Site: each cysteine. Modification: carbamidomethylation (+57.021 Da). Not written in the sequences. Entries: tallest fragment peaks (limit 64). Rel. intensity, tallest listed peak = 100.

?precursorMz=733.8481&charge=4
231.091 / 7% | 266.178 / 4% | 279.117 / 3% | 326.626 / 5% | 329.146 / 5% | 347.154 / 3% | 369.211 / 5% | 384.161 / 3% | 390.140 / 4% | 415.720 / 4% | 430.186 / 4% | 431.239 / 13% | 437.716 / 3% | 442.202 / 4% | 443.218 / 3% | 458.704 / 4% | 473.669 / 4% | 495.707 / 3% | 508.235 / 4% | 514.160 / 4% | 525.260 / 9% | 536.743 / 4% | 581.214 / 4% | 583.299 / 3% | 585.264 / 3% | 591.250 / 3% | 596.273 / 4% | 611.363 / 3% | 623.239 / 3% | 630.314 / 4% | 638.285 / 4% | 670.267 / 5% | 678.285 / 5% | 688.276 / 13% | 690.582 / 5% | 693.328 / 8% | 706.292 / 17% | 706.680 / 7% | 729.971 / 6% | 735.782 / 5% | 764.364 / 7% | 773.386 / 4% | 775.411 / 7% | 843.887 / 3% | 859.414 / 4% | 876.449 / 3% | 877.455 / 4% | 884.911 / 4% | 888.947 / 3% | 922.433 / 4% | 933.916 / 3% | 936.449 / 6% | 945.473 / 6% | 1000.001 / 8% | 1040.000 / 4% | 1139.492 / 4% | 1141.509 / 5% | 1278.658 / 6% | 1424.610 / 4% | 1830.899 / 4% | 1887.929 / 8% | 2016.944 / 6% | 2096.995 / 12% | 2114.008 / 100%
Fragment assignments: [(2114.008, "y19"), (706.292, "b7"), (688.276, "b7-H2O"), (431.239, "y3"), (2096.995, "y19-NH3"), (1887.929, "y17"), (693.328, "y5"), (764.364, "y6"), (2016.944, "y18"), (922.433, "y8"), (390.140, "int CGTA"), (859.414, "y15++"), (1139.492, "y10"), (1830.899, "y16"), (347.154, "int GSTT"), (888.947, "b17-NH3++")]
Hits:
1. TEGSTTEIPEGLQLHTVGCGTAFDFHK (very likely, 90%)
Mods: only the fixed ones; Elemental formula: C127H194N34O44S; Backbone bonds with an ion: 11 of 26; Source protein: Dynein axonemal intermediate chain 1 (Dnai1, Q8C0M8); Residues: 481-507; Protein's organism: Mus musculus; Observed mass: 2931.363 Da; Residues whose order the peaks leave open: T1-E7, Q13-V17, G18-C19, G20-T21, F23-D24, F25-K27

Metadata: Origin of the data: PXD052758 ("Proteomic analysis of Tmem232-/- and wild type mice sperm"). Taxon: Mus musculus. Sample conditions: material: sperm from caudal epididymis; time: 8 weeks old; multiplexed genotypes: Tmem232 knockout and wild type. Digested with trypsin. Acquired on timsTOF Pro. These are deconvoluted peaks, so an ion of higher charge, the precursor included, can appear at its 1+ m/z.